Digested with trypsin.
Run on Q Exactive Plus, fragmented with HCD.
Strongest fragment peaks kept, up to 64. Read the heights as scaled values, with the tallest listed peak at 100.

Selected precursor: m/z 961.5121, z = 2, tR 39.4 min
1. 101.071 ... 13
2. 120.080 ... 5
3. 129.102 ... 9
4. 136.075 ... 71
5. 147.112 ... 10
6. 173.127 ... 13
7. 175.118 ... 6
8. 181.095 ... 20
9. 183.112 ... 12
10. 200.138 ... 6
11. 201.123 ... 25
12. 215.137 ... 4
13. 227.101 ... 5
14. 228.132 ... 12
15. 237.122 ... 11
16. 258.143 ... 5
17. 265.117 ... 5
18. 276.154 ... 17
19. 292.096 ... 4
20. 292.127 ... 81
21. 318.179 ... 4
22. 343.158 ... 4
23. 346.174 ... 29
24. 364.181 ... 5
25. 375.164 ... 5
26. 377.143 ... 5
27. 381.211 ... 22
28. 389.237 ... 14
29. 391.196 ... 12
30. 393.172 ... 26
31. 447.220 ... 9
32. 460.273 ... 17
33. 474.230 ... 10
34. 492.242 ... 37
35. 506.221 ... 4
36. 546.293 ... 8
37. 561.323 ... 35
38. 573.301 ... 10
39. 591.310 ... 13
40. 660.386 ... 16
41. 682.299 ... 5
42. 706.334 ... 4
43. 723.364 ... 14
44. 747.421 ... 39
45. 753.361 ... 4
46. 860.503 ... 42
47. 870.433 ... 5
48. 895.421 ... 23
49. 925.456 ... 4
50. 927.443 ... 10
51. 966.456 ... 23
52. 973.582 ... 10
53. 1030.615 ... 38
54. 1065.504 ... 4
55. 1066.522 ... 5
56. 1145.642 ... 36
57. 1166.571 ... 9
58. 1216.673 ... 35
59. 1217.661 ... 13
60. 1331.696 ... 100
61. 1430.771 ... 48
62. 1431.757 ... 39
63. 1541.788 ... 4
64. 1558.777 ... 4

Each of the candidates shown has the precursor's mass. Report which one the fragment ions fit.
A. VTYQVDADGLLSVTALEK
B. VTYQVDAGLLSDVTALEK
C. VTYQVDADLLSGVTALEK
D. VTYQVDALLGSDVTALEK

Best fit: A
b and y ion matches: 19 for A, 15 for B, 16 for C and 15 for D.

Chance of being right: 0.99
Peak labels: Imm-Q = 101.071, y1-18 = 129.102, Imm-Y = 136.075, y1 = 147.112, a2 = 173.127, b2-18 = 183.112, internal QV-28 = 200.138, b2 = 201.123, internal QV = 228.132, internal TY-28 = 237.122, y2-18 = 258.143, internal TY = 265.117, y2 = 276.154, internal YQ = 292.127, internal QVD = 343.158, b3-18 = 346.174, b3 = 364.181, internal TYQ-18 = 375.164, y3 = 389.237, internal YQV = 391.196, internal TYQ = 393.172, y4 = 460.273, b4-18 = 474.230, b4 = 492.242, internal YQVD = 506.221, y5 = 561.323, b5-18 = 573.301, b5 = 591.310, y6 = 660.386, b6 = 706.334, y7 = 747.421, y8 = 860.503, y9 = 973.582, y10 = 1030.615, y11 = 1145.642, y12 = 1216.673, y13 = 1331.696, y14 = 1430.771, y15-17 = 1541.788